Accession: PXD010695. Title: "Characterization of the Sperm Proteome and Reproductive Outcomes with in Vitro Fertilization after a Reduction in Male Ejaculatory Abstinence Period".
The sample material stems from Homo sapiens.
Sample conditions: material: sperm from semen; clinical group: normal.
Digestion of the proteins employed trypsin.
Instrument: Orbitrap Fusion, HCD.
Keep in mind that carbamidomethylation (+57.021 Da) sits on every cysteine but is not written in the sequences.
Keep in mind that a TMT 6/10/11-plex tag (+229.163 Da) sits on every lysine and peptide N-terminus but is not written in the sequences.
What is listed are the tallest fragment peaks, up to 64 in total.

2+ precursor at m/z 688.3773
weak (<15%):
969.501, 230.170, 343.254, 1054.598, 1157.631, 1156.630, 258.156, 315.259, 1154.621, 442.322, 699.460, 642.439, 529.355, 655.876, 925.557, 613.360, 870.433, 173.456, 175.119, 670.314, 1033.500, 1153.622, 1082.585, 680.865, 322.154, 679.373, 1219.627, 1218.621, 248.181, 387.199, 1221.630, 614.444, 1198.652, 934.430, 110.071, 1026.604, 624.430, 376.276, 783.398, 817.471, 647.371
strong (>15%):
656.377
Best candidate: IVSIGPEEM(ox)R - almost certain
Modifications: oxidation on M9
Molecular formula: C56[13C]4H103N14[15N]O19S
Backbone bonds with an ion: 8 of 9
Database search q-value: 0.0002
Protein: Fibronectin type III domain-containing protein 8 (FNDC8, Q8TC99)
Taxon: Homo sapiens
Measured neutral mass: 1374.740 Da
Fragment assignments: p-CH4SO^2 at 656.377, y9-CH4SO at 969.501, cleaved tag at 230.170, b1 at 343.254, b8 at 1054.598, y2-CH4SO at 258.156, a1 at 315.259, b2 at 442.322, b5 at 699.460, b4 at 642.439, b3 at 529.355, b7 at 925.557, y8-CH4SO at 870.433, y1 at 175.119, y6-CH4SO at 670.314, y9 at 1033.500, y2 at 322.154, p-H2O^2 at 679.373, y3-CH4SO at 387.199, a4 at 614.444, y8 at 934.430, a8 at 1026.604, b4-H2O at 624.430, y7-CH4SO at 783.398